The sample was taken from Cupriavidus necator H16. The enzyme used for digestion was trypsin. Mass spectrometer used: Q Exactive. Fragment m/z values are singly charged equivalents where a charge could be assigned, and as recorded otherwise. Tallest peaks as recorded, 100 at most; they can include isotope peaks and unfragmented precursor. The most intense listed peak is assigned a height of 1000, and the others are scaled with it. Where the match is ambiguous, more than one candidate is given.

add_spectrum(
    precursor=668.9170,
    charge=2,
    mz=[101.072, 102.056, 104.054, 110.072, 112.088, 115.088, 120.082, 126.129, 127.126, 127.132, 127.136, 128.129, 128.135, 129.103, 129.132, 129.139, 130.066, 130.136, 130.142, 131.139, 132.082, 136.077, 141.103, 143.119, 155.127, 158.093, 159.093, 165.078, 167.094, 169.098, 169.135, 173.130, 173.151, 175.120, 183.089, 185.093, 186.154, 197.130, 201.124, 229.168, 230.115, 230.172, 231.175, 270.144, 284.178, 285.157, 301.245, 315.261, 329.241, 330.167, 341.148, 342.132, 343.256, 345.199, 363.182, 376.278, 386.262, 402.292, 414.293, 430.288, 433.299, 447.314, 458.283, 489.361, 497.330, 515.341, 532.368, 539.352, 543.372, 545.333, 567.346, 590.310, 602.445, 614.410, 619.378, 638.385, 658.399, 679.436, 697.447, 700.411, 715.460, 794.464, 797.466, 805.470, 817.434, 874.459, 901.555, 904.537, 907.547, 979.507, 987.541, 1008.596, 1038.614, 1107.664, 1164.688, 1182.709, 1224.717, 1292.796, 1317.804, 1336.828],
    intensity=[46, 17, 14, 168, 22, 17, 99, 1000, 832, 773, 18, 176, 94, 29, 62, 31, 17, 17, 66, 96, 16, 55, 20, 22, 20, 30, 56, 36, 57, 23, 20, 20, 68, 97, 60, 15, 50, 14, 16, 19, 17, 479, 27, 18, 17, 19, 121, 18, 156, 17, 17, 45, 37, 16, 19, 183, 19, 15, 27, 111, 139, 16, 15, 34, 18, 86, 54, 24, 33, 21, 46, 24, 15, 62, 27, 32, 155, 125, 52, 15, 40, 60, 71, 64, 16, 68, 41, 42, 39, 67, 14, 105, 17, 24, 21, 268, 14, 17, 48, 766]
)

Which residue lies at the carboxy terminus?
Lysine [K].

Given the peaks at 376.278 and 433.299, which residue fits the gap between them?
Measured gap 57.021 versus residue mass 57.021: a match to glycine (G).

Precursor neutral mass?
Neutral mass: 1335.819 Da; formula: (m/z − 1.00728) × 2.

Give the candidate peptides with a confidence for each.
{"[+229.1629]-VTLDFVGK[+229.1629]": "99%"}

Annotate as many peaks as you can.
[(120.082, "immonium F"), (126.129, "reporter ion"), (127.126, "reporter ion"), (127.132, "reporter ion"), (127.136, "reporter ion"), (128.129, "reporter ion"), (128.135, "reporter ion"), (129.132, "reporter ion"), (129.139, "reporter ion"), (130.136, "reporter ion"), (130.142, "reporter ion"), (131.139, "reporter ion"), (230.172, "tag ion"), (231.175, "tag ion M+1"), (301.245, "a1"), (329.241, "b1"), (330.167, "int TLD"), (376.278, "y1"), (402.292, "a2"), (430.288, "b2"), (433.299, "y2"), (515.341, "y3-17"), (532.368, "y3"), (543.372, "b3"), (658.399, "b4"), (679.436, "y4"), (794.464, "y5"), (805.470, "b5"), (904.537, "b6"), (907.547, "y6"), (1008.596, "y7"), (1336.828, "precursor")]

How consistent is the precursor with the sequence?
The mass error is +2.0 ppm, as the calculated m/z is 668.9157.

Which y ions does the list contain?
y1, y2, y3, y4, y5, y6 and y7.

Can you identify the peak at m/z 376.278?
You are looking at y1 at m/z 376.278, which corresponds to the last residue (K), charge 1+.

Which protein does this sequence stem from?
Trigger factor (tig, Q0KBK5), residues 176 to 183.